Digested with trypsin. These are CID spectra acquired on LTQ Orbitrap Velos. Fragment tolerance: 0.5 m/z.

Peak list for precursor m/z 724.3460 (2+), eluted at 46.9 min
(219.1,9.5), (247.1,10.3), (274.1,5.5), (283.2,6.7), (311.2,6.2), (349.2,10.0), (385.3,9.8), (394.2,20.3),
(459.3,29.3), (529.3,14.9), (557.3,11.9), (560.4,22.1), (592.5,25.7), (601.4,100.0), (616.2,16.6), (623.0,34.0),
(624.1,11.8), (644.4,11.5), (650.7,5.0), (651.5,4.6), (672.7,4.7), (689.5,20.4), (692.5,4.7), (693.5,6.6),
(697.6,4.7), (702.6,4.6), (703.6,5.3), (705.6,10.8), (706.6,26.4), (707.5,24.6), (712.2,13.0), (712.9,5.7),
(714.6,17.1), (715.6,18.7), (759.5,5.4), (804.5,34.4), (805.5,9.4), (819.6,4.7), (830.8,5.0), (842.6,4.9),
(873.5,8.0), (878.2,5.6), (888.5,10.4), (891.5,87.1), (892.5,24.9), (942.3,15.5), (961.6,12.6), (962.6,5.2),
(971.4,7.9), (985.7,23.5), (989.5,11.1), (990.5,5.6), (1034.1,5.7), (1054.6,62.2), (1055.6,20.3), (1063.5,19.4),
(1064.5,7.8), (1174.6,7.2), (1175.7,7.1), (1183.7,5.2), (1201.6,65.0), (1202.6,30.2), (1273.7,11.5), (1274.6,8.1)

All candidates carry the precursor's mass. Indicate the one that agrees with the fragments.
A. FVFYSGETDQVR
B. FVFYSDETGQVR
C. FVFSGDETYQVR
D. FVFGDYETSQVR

Candidate B: FVFYSDETGQVR.

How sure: 99%
Labelled peaks:
- 274.1: y2
- 459.3: y4
- 560.4: y5
- 689.5: y6
- 804.5: y7
- 891.5: y8
- 1054.6: y9
- 1201.6: y10
- 601.4: y10(2+)
- 247.1: b2
- 394.2: b3
- 557.3: b4
- 644.4: b5
- 759.5: b6
- 888.5: b7
- 989.5: b8
- 1174.6: b10
- 1273.7: b11
- 385.3: y3-NH3
- 873.5: y8-H2O
- 1183.7: y10-H2O
- 592.5: y10-H2O(2+)
- 971.4: b8-H2O
- 219.1: a2
- 529.3: a4
- 715.6: parent-H2O(2+)
- 805.5: y7 M+1
- 892.5: y8 M+1
- 990.5: b8 M+1
- 1055.6: y9 M+1
- 1202.6: y10 M+1
- 1274.6: b11 M+1